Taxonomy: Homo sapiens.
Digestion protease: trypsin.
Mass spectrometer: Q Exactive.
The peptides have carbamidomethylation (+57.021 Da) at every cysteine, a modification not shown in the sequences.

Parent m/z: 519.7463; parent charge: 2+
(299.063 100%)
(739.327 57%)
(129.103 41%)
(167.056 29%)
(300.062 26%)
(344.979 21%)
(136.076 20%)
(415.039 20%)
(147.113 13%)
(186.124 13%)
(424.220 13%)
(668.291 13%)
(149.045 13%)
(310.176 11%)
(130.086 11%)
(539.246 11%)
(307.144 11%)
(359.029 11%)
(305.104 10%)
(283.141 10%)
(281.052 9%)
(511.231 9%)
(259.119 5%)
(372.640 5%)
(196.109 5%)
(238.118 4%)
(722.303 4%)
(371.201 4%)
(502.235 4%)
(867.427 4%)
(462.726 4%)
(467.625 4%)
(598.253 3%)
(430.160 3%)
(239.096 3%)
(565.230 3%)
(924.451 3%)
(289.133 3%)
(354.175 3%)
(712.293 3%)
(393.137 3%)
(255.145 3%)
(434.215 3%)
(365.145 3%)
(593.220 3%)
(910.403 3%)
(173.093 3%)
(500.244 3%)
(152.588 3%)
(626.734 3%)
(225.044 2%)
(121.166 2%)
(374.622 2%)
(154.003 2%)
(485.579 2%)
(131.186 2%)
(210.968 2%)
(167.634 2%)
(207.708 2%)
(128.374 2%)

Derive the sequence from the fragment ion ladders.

Precursor m/z 519.7463 at 2+ works out to 1037.478 Da neutral mass.

The y-ion series, read from the C-terminus, with a start of 19.018 (water plus a proton):
y1 147.113: +128.095 = K
y2 310.176: +163.063 = Y
y3 424.220: +114.044 = N
y4 539.246: +115.026 = D
y5 668.291: +129.045 = E
y6 739.327: +71.036 = A
y7 867.427: +128.100 = K
y8 924.451: +57.024 = G
From: last y ion; to: whole peptide (MH+); difference: 114.03 = N

b-ion series, N-terminus onward, starting at 1.007 (a proton):
b ion 371.201: +370.194 = an unassigned stretch
b ion 500.244: +129.043 = E

The peptide matched here is NGKAEDNYK; its mass is calculated as 1037.478 Da.

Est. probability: 0.99
Peak assignments: y1-H2O (129.103), y1-NH3 (130.086), imm. Y (136.076), y1 (147.113), b3-NH3 (283.141), y2 (310.176), b4-NH3 (354.175), b4 (371.201), y3 (424.220), internal AEDN (430.160), y7 2+ (434.215), y8 2+ (462.726), b5 (500.244), prec-NH3 2+ (511.231), y4 (539.246), b6-NH3 (598.253), y5 (668.291), b7-NH3 (712.293), y6-NH3 (722.303), y6 (739.327), y7 (867.427), y8 (924.451)